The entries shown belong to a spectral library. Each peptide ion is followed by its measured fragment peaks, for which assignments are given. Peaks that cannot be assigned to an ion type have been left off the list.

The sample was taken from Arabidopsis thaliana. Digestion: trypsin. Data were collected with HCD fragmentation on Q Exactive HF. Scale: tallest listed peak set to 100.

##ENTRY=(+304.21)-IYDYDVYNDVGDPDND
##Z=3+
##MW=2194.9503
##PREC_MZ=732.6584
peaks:
1073.545 | 16.5 "b6"
974.478 | 69.8 "b5"
859.450 | 7.2 "b4"
696.389 | 44.8 "b3"
581.362 | 11.3 "b2"
460.167 | 19.3 "y4"
443.140 | 26.7 "y4-NH3"
418.298 | 33.2 "b1"
393.140 | 13.0 "int(YND)"
390.304 | 7.3 "a1"
328.114 | 9.4 "int(DPD)"
327.130 | 11.6 "int(PDN)"
305.214 | 22.0 "whole tag"
248.088 | 7.7 "y2"
231.061 | 8.2 "y2-NH3"
230.077 | 10.9 "y2-H2O"
136.076 | 100.0 "imm(Y)"
//
Confidence: near certain, 99%

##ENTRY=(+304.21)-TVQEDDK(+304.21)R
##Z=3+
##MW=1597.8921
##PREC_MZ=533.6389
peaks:
992.484 | 18.8 "b6"
877.462 | 12.1 "b5"
633.390 | 15.4 "b3"
607.421 | 18.5 "y2"
505.331 | 27.9 "b2"
406.262 | 40.3 "b1"
361.728 | 25.5 "y3 2+"
304.214 | 93.2 "y2 2+"
175.119 | 100.0 "y1"
158.093 | 22.0 "y1-NH3"
112.087 | 17.7 "imm(R-NH3)"
101.072 | 14.3 "imm(Q)"
//
Confidence: near certain, 99%

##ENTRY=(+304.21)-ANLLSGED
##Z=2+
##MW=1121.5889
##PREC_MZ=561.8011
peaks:
803.499 | 4.4 "b5"
716.462 | 19.7 "b4"
688.467 | 6.2 "a4"
603.378 | 100.0 "b3"
575.384 | 31.5 "a3"
490.294 | 91.6 "b2"
376.251 | 23.0 "b1"
348.256 | 5.9 "a1"
305.214 | 20.0 "whole tag"
302.098 | 4.6 "y3-H2O"
274.103 | 12.5 "int(SGE)"
245.077 | 33.6 "y2-H2O"
102.055 | 34.2 "imm(E)"
//
Confidence: very likely, 95%

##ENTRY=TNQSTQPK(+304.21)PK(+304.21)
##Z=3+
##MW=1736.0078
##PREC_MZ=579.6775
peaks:
697.436 | 6.7 "y7 2+"
653.920 | 6.7 "y6 2+"
594.884 | 11.0 "y5-NH3 2+"
548.373 | 92.0 "y2"
539.368 | 100.0 "y4 2+"
530.363 | 26.4 "y2-H2O"
490.841 | 10.6 "y3 2+"
451.320 | 28.2 "y1"
414.162 | 4.7 "b4-NH3"
413.176 | 4.2 "b4-H2O"
344.157 | 11.4 "b3"
327.130 | 8.8 "b3-NH3"
305.214 | 32.1 "whole tag"
274.690 | 6.2 "y2 2+"
216.098 | 34.5 "b2"
199.071 | 9.0 "b2-NH3"
198.088 | 6.4 "b2-H2O"
188.103 | 5.0 "a2"
101.072 | 29.3 "imm(Q)"
//
Confidence: near certain, 99%